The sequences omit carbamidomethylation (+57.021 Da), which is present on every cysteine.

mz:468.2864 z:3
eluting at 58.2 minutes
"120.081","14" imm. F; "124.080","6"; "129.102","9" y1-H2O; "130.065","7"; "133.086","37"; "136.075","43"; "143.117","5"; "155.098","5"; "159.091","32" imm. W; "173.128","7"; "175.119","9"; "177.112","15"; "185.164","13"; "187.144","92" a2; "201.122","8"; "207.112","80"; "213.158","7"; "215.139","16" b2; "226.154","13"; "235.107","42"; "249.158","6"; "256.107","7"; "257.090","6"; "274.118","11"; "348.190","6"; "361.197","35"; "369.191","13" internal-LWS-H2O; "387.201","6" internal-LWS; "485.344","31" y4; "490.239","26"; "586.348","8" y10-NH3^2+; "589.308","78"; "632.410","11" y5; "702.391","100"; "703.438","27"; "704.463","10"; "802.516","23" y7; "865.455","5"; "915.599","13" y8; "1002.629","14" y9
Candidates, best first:
- TLWSLVAFPKLK 0.99
Mods: none
Chemical formula: C70H111N15O15
Share of listed intensity explained: 31%
Backbone bonds with an ion: 6 of 11
From protein: Cullin-5 (CUL5, Q93034)
Location: 633-644
Observed mass: 1401.837 Da
Order not fixed by the main ion series: T1-L2, V6-A7, P9-K12

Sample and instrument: The sample was taken from Homo sapiens. The proteins had been digested by trypsin. Tandem mass spectra were obtained by HCD.